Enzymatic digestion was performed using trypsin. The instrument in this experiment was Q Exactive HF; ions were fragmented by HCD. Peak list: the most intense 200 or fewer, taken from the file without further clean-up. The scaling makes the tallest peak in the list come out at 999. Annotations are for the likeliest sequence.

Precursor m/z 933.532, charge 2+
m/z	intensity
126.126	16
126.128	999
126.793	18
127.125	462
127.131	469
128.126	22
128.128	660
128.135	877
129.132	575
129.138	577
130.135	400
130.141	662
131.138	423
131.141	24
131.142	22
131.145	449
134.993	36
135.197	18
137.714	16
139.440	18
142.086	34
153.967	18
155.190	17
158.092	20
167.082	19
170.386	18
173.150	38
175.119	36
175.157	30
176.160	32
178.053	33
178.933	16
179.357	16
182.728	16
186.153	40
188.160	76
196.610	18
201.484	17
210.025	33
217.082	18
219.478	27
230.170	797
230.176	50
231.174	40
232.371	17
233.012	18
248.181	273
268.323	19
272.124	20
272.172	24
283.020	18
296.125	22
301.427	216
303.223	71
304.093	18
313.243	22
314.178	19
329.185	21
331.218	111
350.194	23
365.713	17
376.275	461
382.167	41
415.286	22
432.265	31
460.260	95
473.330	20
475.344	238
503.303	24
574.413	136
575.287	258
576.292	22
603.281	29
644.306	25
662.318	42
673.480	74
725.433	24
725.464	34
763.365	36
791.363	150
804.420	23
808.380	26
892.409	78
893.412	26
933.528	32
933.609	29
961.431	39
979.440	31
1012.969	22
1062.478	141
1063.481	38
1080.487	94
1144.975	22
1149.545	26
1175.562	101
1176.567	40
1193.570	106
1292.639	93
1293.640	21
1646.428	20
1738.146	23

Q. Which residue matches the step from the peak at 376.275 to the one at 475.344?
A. That is a gap of 99.069, so it matches valine (V) (residue mass 99.068).

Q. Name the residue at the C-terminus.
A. K = lysine.

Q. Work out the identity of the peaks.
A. 126.126 (reporter) | 126.128 (reporter) | 127.125 (reporter) | 127.131 (reporter) | 128.126 (reporter) | 128.128 (reporter) | 128.135 (reporter) | 129.132 (reporter) | 129.138 (reporter) | 130.135 (reporter) | 130.141 (reporter) | 131.138 (reporter) | 131.141 (reporter) | 131.142 (reporter) | 131.145 (reporter) | 217.082 (int SE) | 230.170 (cleaved tag) | 231.174 (cleaved tag isotope) | 303.223 (a1) | 331.218 (b1) | 376.275 (y1) | 432.265 (a2) | 460.260 (b2) | 475.344 (y2) | 574.413 (y3) | 575.287 (b3) | 576.292 (b3 isotope) | 644.306 (b4-18) | 662.318 (b4) | 673.480 (y4) | 763.365 (a5) | 791.363 (b5) | 892.409 (b6) | 893.412 (b6 isotope) | 933.528 (precursor(2+)) | 961.431 (b7-18) | 979.440 (b7) | 1062.478 (b8-18) | 1063.481 (b8-18 isotope) | 1080.487 (b8) | 1175.562 (b9-18) | 1176.567 (b9-18 isotope) | 1193.570 (b9) | 1292.639 (b10) | 1293.640 (b10 isotope)

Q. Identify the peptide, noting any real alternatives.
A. [TMT6plex]-TEDSETSTLVVVK[TMT6plex] - 99%